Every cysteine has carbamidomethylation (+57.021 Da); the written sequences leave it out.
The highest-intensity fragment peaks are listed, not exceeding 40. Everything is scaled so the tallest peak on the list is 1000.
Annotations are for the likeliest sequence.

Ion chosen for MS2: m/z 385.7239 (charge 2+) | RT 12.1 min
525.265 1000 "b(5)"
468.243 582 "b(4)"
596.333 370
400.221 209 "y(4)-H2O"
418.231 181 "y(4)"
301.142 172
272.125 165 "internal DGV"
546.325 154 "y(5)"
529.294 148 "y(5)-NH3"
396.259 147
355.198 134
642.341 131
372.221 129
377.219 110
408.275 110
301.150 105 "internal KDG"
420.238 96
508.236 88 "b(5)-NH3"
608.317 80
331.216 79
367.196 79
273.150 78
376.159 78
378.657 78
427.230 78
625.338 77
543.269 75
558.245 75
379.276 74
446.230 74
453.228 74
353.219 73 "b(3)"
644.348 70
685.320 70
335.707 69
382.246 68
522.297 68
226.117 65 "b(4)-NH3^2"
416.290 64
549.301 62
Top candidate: [Gln->pyro-Glu]-QIKDGVK (very likely)
PTMs: cyclisation to pyroglutamate on the N-terminus | Molecular formula: C34H59N9O11 | Calculated mass: 769.4334 Da | Precursor error: -0.2 ppm | Bond coverage: 4 of 6 | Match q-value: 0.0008 | Residues whose order the peaks leave open: Q1-I2, V6-K7

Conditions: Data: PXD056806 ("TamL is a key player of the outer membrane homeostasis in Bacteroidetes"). The biological material was derived from Flavobacterium johnsoniae. Digestion: trypsin. Measurements were performed with timsTOF Pro as the instrument.